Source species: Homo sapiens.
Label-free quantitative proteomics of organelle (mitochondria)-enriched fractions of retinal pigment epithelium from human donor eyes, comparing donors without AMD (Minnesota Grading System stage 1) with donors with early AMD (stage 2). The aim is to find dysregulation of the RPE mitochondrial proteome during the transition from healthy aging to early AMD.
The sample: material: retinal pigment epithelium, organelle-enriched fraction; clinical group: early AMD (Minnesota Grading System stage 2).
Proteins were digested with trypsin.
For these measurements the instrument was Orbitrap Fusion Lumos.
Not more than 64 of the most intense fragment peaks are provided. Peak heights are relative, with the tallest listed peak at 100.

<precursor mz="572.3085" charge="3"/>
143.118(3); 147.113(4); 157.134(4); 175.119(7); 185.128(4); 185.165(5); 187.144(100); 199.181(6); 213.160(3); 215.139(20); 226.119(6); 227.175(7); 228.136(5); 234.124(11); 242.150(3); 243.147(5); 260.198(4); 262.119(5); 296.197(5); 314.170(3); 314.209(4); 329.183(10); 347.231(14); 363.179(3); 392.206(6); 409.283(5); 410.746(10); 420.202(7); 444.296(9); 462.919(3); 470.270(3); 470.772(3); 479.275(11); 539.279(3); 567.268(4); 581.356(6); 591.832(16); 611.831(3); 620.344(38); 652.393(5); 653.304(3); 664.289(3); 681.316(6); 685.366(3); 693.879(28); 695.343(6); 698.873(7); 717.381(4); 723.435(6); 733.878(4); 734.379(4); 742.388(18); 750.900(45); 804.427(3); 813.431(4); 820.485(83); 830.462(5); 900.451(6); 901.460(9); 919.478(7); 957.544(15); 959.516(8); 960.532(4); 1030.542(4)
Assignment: TLNFGPQHPAAHGVLR (confidence 99%)
Explained intensity: 73%
Bond coverage: 11 of 15
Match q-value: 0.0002
Taxon: Homo sapiens
Measured neutral mass: 1713.904 Da
Residues whose order the peaks leave open: T1-L2, P6-Q7, G13-L15
What each peak is: a2 187.144, y8 820.485, y14(2+) 750.900, y12(2+) 620.344, y13(2+) 693.879, b2 215.139, y14-NH3(2+) 742.388, y11(2+) 591.832, y9 957.544, y9(2+) 479.275, internal NF-CO 234.124, b3 329.183, y8(2+) 410.746, y4 444.296, internal GPQH 420.202, y1 175.119, y7 723.435, y5 581.356, internal PQ 226.119, internal NF 262.119, internal VL-CO 185.165, internal LN 228.136, y6 652.393, internal VL 213.160, y12-NH3(2+) 611.831, internal PQH 363.179, y13(3+) 462.919, y13-NH3(2+) 685.366